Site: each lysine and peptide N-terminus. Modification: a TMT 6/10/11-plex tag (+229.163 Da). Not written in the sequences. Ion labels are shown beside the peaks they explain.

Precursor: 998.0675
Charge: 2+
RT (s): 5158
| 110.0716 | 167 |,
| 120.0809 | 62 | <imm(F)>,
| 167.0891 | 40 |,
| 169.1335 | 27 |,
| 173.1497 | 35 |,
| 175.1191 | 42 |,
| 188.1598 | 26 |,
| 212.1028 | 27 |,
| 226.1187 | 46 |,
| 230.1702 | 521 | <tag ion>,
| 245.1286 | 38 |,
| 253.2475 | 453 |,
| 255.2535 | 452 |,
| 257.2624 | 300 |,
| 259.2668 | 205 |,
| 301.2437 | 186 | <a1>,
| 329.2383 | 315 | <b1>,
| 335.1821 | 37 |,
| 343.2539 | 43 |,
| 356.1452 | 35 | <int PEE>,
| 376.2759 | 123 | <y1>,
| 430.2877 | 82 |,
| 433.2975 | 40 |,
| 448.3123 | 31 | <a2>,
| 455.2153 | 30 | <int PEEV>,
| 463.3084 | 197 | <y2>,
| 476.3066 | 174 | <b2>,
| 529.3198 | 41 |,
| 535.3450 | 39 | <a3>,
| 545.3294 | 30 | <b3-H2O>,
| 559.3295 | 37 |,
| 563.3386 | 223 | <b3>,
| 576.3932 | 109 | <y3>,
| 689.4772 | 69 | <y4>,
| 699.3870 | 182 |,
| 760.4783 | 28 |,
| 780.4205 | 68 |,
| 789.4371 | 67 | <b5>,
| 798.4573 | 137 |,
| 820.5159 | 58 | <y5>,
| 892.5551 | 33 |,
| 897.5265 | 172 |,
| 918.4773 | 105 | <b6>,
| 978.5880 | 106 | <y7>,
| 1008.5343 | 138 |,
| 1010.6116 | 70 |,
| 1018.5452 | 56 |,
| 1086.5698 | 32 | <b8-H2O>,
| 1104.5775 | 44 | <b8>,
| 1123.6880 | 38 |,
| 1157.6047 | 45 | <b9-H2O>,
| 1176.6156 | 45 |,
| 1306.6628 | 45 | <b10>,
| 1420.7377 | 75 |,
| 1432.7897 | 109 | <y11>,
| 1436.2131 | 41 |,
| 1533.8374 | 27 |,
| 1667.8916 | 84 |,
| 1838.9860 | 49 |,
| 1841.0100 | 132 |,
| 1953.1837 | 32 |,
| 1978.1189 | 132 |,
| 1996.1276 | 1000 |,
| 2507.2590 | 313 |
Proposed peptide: VFSPEEVSAMILSK [0.99]
Modifications: only the fixed ones
Elemental formula: C85[13C]8H153N17[15N]2O26S
Mass error: +2.0 ppm
Matched intensity: 36%
Organism: Pisum sativum
Neutral mass: 1994.120 Da
Order not fixed by the main ion series: P4-E5

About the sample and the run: Species sampled: Lathyrus oleraceus subsp. oleraceus. The sample: material: seed protein isolate. Proteolysis was carried out with trypsin. Data were collected on Q Exactive.